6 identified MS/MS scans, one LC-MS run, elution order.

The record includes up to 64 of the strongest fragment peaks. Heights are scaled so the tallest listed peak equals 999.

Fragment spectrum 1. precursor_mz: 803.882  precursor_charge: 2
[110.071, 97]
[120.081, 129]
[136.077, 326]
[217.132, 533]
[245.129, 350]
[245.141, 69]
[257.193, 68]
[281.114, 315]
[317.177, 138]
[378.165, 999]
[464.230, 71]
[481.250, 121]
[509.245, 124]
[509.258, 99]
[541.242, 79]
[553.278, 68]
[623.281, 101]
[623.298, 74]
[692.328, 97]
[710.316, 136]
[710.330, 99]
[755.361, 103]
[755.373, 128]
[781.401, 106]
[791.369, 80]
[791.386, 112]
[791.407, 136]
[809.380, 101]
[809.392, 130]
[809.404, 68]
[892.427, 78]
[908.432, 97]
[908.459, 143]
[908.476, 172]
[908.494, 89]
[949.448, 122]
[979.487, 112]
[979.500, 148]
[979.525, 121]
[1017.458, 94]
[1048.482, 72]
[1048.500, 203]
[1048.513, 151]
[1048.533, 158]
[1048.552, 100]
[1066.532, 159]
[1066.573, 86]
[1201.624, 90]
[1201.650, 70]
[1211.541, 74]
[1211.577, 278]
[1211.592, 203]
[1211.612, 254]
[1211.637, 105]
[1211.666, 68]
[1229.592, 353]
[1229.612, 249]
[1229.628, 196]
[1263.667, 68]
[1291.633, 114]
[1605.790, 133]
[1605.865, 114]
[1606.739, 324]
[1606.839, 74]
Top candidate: SGNLHGGSVVASYPFD, probability 99%
Molecular formula: C71H103N19O24
From protein: Carboxypeptidase D (CPD, O75976)
Residues: 253-268
Annotation: y_2 281.114; y_3 378.165; b_5 509.245; b_7 623.298; b_8 710.316; b_9 809.392; b_10 908.459; b_11 979.500; b_12 1066.532; b_13 1229.592; b_9-H2O 791.386; b_11-H2O²⁺ 481.250; b_12-H2O 1048.513; b_13-H2O 1211.577; a_9 781.401; Imm-H 110.071; Imm-F 120.081; Imm-Y 136.077

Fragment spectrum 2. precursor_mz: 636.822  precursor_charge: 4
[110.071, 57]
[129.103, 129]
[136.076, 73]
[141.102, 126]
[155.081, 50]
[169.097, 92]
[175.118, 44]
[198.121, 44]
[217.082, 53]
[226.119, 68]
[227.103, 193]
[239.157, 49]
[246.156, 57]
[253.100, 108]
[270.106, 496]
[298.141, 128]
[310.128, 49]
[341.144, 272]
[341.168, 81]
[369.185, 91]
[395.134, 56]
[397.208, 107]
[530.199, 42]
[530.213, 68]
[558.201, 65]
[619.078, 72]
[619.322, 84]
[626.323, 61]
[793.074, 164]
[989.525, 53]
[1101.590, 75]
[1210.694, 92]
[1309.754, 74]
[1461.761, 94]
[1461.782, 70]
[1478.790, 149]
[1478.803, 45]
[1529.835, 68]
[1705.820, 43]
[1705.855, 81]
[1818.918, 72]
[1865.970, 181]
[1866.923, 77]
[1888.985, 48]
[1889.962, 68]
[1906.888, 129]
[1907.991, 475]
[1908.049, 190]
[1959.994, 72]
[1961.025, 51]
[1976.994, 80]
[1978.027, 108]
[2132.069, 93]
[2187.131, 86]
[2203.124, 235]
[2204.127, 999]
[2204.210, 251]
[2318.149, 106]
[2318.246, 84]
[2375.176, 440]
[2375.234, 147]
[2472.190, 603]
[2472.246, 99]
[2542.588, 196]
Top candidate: APGDPEAALEDNLARIRENHERA, probability 90%
Molecular formula: C105H170N36O38
From protein: Mannosyl-oligosaccharide 1,2-alpha-mannosidase IA (MAN1A1, P33908)
Residues: 109-131
Annotation: y_2 246.156; y_12 1478.790; y_17 1978.027; y_17²⁺ 989.525; y_19 2204.127; b_2 169.097; b_3 226.119; b_4 341.144; y_12-NH3 1461.761; y_14-NH3 1705.820; y_15-NH3 1818.918; y_16-H2O 1888.985; y_16-NH3 1889.962; y_17-H2O 1959.994; y_17-NH3 1961.025; a_2 141.102; a_3 198.121; int PEA 298.141; Imm-H 110.071

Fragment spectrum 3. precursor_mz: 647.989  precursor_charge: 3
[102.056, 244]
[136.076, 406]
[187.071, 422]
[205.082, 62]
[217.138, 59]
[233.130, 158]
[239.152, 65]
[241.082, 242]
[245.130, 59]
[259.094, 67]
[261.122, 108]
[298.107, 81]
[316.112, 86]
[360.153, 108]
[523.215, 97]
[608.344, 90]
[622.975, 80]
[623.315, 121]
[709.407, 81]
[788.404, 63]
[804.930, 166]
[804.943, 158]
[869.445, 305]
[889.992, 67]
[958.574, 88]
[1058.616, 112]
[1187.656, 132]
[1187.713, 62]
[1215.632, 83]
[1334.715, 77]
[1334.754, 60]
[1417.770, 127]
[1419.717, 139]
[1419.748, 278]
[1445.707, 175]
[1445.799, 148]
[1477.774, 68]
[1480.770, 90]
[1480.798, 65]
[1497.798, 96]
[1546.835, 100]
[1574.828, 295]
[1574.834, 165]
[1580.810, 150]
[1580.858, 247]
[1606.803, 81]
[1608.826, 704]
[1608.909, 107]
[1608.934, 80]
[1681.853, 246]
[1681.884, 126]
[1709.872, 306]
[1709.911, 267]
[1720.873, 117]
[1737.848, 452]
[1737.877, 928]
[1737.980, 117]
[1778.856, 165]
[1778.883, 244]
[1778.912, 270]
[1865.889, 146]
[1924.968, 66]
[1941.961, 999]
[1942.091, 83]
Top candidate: YPFDFRGARILSGQEEG, probability 90%
Molecular formula: C87H128N24O27
From protein: Ectonucleoside triphosphate diphosphohydrolase 2 (ENTPD2, Q9Y5L3)
Residues: 150-166
Annotation: y_2 205.082; y_13 1419.748; y_15 1681.853; y_16 1778.883; b_2 261.122; b_4 523.215; b_13 1480.770; b_14 1608.826; b_14²⁺ 804.930; b_15 1737.877; b_15²⁺ 869.445; y_2-H2O 187.071; y_3-H2O 316.112; b_15-NH3 1720.873; a_2 233.130; a_15 1709.872; int PFD 360.153; Imm-E 102.056; Imm-Y 136.076

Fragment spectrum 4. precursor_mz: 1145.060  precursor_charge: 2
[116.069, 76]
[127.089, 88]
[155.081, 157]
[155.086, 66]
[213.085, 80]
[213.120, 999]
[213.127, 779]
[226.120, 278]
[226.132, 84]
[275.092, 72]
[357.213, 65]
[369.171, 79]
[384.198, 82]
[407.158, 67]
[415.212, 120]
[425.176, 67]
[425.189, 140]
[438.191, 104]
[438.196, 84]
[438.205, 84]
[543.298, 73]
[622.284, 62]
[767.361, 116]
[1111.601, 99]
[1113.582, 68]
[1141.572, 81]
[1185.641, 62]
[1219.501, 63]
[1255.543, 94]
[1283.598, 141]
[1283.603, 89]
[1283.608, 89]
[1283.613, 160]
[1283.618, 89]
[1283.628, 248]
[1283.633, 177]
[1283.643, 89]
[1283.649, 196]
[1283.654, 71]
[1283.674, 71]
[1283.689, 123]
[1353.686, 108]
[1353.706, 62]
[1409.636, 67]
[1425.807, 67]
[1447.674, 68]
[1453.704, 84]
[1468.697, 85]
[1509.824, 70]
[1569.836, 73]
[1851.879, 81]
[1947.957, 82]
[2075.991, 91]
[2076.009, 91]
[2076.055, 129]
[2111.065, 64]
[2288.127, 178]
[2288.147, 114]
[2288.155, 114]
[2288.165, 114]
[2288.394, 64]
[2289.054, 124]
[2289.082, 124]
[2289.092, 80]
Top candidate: GPAPDPSAQDELGRTLDGIGEPP, probability 90%
Molecular formula: C97H153N27O37
From protein: Phosphatidylinositol-3,5-bisphosphate 3-phosphatase MTMR4 (MTMR4, Q9NYA4)
Residues: 730-752
Annotation: y_1 116.069; y_2 213.120; y_13 1353.706; y_18 1851.879; b_2 155.081; b_3 226.120; b_5 438.196; b_7 622.284; b_20 1947.957; a_2 127.089; p 2289.092

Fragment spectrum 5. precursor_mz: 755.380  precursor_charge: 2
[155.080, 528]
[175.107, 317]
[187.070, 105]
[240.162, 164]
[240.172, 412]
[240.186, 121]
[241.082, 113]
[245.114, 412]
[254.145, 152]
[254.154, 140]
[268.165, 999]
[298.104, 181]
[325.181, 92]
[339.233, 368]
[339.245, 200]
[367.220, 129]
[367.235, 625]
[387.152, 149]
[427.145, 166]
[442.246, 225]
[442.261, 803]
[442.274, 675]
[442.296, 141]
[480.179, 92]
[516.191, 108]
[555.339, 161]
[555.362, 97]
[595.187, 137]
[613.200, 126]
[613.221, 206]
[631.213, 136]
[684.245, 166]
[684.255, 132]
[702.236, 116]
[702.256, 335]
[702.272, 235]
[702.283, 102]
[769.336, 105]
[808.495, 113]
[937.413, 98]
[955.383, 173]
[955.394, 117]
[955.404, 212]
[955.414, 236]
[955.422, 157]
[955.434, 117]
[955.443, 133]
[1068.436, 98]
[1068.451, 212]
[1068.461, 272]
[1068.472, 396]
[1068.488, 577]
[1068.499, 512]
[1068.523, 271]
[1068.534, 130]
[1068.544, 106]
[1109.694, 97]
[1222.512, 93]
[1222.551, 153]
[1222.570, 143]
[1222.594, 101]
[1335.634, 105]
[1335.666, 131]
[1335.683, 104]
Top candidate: EGEEADAPGVIPGIVG, probability 99%
Molecular formula: C65H104N16O25
From protein: CD99 antigen (CD99, P14209)
Residues: 117-132
Annotation: y_2 175.107; y_5 442.261; y_6 555.339; y_9 808.495; b_2 187.070; b_5 516.191; b_6 631.213; b_7 702.256; b_10 955.404; b_11 1068.488; b_13 1222.551; b_14 1335.634; b_3-H2O 298.104; b_4-H2O 427.145; b_6-H2O 613.200; b_7-H2O 684.245; int IPG 268.165; int PGVI 367.235; int GEEA 387.152

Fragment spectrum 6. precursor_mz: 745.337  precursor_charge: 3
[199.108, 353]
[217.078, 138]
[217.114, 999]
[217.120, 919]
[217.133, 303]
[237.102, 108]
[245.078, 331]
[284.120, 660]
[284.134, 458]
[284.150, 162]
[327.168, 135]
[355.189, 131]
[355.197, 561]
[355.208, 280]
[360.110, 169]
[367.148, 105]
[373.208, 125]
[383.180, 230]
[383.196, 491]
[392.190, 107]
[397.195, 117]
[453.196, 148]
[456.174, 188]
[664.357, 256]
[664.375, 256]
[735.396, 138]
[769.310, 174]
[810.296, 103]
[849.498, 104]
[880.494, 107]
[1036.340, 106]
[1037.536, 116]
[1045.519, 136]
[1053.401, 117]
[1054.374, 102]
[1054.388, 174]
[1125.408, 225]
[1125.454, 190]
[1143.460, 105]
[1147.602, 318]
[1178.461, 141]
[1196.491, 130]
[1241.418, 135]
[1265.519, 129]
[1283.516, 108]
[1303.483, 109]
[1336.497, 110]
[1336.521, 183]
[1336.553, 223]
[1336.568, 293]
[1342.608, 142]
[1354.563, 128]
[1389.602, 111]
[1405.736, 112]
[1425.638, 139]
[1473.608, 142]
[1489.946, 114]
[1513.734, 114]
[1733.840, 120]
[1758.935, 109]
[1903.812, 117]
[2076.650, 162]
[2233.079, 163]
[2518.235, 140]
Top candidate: DEDSSYLDEAASAPAIPEGVPT, probability 90%
Molecular formula: C95H144N22O40
From protein: Charged multivesicular body protein 5 (CHMP5, Q9NZZ3)
Residues: 177-198
Annotation: y_2 217.120; y_4 373.208; y_9 880.494; b_2 245.078; b_3 360.110; b_9 1054.388; b_10 1125.408; b_12 1283.516; b_13 1354.563; y_2-H2O 199.108; y_4-H2O 355.197; b_11-H2O 1178.461; b_13-H2O 1336.521; a_2 217.078; int ASAP 327.168; int PEGV 383.196

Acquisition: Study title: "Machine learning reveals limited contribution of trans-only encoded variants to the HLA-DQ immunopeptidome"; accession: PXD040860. Origin (species): Homo sapiens. Experimental condition: run type: fraction series; strain: IHW09090; material: HLA-homozygous B lymphoblastoid cells; medium: RPMI with 15% fetal bovine serum and sodium pyruvate; extract: HLA-DQ-bound peptides (SPVL3 antibody affinity eluate); fraction: RP-HPLC fraction 22. Keep in mind that nobody digested this sample with a protease before measuring it. Spectrometer: TripleTOF 5600.